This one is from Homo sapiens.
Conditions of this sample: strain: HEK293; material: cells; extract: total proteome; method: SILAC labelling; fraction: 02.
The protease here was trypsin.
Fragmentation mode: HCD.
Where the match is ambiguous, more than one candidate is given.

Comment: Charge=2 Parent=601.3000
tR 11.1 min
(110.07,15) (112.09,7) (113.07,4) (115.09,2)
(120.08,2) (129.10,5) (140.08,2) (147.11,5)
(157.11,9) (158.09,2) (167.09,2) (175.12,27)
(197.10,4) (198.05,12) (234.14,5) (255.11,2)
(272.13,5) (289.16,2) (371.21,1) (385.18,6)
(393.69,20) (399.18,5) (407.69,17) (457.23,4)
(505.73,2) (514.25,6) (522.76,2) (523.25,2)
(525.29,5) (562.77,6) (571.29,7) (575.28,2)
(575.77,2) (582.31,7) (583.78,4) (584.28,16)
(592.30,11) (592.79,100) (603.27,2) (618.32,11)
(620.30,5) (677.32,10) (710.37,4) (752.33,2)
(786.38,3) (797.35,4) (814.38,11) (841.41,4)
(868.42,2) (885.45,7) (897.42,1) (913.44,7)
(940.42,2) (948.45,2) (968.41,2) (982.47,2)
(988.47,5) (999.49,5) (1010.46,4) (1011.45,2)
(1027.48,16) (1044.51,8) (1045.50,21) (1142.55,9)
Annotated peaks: 175.12 [y1+ +R] | 289.16 [y2+ +N] | 525.29 [y4+ +HV] | 582.31 [y5+ +G] | 710.37 [y6+ +Q] | 841.41 [y7+ +M] | 988.47 [y8+ +F] | 1045.50 [y9+ +G] | 523.25 [y9++] | 620.30 [b5+] | 677.32 [b6+ +G] | 814.38 [b7+ +H] | 407.69 [b7++] | 913.44 [b8+ +V] | 457.23 [b8++] | 1027.48 [b9+ +N] | 514.25 [b9++] | 157.11 [y1-H2O+] | 158.09 [y1-NH3+] | 272.13 [y2-NH3+] | 371.21 [y3-NH3+] | 197.10 [b2-NH3+] | 603.27 [b5-NH3+] | 797.35 [b7-NH3+] | 399.18 [b7-NH3++] | 1010.46 [b9-NH3+] | 505.73 [b9-NH3++] | 786.38 [a7+] | 885.45 [a8+] | 999.49 [a9+] | 592.30 [precursor-H2O++] | 592.79 [precursor-NH3++] | 110.07 [immonium H] | 112.09 [immonium R-NH3] | 120.08 [immonium F]
Interpretation: RGFMQGHVNR
How sure: 0.90
Modifications: none; Molecular formula: C50H80N20O13S; Calculated mass: 1200.5934 Da; Precursor error: -6.6 ppm; Backbone bonds with an ion: 9 of 9